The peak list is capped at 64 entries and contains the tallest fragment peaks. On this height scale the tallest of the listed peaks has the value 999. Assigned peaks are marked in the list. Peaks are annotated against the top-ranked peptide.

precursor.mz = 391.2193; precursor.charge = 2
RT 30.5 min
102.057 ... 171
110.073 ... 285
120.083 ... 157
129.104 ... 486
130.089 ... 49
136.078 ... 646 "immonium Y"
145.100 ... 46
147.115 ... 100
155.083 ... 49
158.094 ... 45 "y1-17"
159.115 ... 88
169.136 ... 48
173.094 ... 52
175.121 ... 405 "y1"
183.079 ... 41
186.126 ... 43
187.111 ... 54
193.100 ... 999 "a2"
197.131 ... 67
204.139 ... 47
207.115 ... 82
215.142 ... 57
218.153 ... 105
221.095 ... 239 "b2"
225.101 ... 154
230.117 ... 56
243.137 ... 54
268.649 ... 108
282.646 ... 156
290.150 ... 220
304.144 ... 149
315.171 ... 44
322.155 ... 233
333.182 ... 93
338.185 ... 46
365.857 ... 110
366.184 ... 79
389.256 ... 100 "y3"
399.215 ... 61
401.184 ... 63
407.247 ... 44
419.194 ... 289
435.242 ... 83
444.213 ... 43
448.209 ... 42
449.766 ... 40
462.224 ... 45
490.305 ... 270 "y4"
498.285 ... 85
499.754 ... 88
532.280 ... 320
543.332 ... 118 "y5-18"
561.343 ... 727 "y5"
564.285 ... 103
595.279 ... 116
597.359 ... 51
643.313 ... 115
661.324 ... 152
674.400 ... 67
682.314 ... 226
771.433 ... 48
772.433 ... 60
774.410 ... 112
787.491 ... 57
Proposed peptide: GYATITR
Chance of being right: 90%
Also possible: -
Modifications: none | Chemical formula: C34H56N10O11 | Explained intensity: 38% | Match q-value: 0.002 | Protein match: Terminase large subunit (KIJ07_01025, A0ABS7V202) | Location: 442-448 | Order taken from the database: G1-Y2, I5-T6
Further peaks fit a co-eluting peptide: VSFDDAK, charge 2, m/z 391.20; its peaks: y1 147.12, b2 187.11, y2 218.15, y3 333.18, y4 448.21, y5 595.28, y6 682.31

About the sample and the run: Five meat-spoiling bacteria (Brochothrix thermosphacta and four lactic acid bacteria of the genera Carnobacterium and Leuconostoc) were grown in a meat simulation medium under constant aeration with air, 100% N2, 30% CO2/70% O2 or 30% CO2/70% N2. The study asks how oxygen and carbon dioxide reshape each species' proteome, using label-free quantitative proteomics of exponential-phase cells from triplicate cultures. The sample: material: bacterial cells; medium: meat simulation medium; time: exponential growth phase. Digestion enzyme: trypsin. Peptides were fragmented with HCD and the spectra were recorded on Q Exactive HF-X.